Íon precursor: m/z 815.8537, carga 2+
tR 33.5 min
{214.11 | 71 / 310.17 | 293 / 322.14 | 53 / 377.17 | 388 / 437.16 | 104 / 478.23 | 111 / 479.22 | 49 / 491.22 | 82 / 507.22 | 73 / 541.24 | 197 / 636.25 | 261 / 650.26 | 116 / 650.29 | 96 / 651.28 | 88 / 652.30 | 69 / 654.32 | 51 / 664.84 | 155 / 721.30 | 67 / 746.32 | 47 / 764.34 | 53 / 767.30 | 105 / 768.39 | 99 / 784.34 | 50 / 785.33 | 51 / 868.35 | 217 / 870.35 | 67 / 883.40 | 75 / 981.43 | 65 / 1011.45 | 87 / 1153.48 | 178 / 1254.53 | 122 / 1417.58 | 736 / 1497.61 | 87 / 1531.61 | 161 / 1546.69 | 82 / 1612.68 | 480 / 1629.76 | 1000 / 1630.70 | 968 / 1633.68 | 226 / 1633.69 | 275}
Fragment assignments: {"y(4)": 507.22, "y(5) +E": 636.25, "y(6) +M": 767.30, "y(7) +T": 868.35, "y(8) +I": 981.43, "y(8)++": 491.22, "y(10) +GD": 1153.48, "y(11) +T": 1254.53, "y(12) +Y": 1417.58, "b(2) +(cam)-GV": 214.11, "b(3) +Y": 377.17, "b(4) +T": 478.23, "b(6) +GD": 650.26, "precursor": 1630.70, "internal YTG": 322.14}
ID: (cam)-GVYTGDITMEEAC(cam)K, probability 70%
Neutral mass: 1629.693 Da

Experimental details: For digestion, trypsin was used.